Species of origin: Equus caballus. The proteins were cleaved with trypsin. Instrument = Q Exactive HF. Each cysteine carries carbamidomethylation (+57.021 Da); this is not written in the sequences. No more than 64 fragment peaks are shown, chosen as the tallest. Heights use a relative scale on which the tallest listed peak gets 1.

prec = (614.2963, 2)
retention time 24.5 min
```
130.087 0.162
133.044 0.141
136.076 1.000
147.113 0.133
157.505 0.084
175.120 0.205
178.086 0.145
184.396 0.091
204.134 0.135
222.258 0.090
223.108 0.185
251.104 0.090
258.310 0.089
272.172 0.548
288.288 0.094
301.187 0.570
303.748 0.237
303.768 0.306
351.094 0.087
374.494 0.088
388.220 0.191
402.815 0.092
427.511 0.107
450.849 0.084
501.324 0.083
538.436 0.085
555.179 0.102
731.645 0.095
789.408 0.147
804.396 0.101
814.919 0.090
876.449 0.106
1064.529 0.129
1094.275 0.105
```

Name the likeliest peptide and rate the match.
#1 YSTSGSSGLSPGK: 99%

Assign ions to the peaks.
y1-NH3 = 130.09 | imm(Y) = 136.08 | y1 = 147.11 | y2 = 204.13 | a2 = 223.11 | b2 = 251.10 | y3 = 301.19 | y4 = 388.22 | y9 = 789.41 | y10 = 876.45 | y12 = 1064.53

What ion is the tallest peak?
Peak m/z 136.076 -> imm(Y): the immonium ion of tyrosine.

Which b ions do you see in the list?
b2.